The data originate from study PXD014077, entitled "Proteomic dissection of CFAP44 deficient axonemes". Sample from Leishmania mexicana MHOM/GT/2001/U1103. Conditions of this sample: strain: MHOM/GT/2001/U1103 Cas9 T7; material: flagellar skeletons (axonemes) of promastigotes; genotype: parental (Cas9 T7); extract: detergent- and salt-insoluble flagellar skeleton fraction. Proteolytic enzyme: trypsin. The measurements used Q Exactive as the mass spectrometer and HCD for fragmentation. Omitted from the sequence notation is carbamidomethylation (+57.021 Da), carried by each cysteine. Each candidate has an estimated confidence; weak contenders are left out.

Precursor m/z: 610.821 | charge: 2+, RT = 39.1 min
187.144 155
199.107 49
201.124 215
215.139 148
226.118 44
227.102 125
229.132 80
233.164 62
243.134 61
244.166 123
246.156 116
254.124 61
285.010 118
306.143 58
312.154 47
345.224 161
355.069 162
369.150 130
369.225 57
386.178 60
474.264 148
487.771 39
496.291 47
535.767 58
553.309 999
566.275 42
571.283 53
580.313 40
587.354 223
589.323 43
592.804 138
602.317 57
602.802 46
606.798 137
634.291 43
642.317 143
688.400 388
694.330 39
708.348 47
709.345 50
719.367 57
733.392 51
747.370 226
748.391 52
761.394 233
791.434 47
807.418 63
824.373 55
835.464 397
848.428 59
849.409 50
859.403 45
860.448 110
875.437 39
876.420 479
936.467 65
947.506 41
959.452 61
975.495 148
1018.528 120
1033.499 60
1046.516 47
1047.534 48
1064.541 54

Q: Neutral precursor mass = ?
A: It comes to 1219.627 Da, via (m/z − 1.00728) × 2.

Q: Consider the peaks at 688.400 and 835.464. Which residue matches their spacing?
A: The distance between the peaks is 147.064, which fits the residue mass of phenylalanine (F), 147.068.

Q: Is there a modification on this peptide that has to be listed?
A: No, none to report.

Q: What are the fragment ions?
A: 553.309 is y(10) 2+, 876.420 is b(8), 835.464 is y(7), 688.400 is y(6), 747.370 is b(7), 587.354 is y(5), 345.224 is y(3), 187.144 is internal TL-CO, 474.264 is y(4), 215.139 is internal TL, 975.495 is b(9), 369.150 is b(4)-NH3, 1018.528 is a(10), 246.156 is y(2), 229.132 is y(2)-NH3, 243.134 is internal LE, 386.178 is b(4), 848.428 is a(8), 602.317 is precursor-NH3 2+, 496.291 is y(8) 2+, 1046.516 is b(10), 859.403 is b(8)-NH3, 634.291 is b(6), 487.771 is y(8)-NH3 2+

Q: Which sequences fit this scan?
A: DGGRFTLEVAR [very strong]

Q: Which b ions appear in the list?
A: b4, b6, b7, b8, b9 and b10.

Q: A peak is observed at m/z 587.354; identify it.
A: The m/z 587.354 peak is y(5), meaning the last 5 residues (LEVAR), charge 1+.

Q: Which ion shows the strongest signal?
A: mz=553.309; ion=y(10) 2+; description=the last 10 residues (GGRFTLEVAR), charge 2+

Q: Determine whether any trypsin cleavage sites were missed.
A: The chain stayed uncut after R4, which makes 1.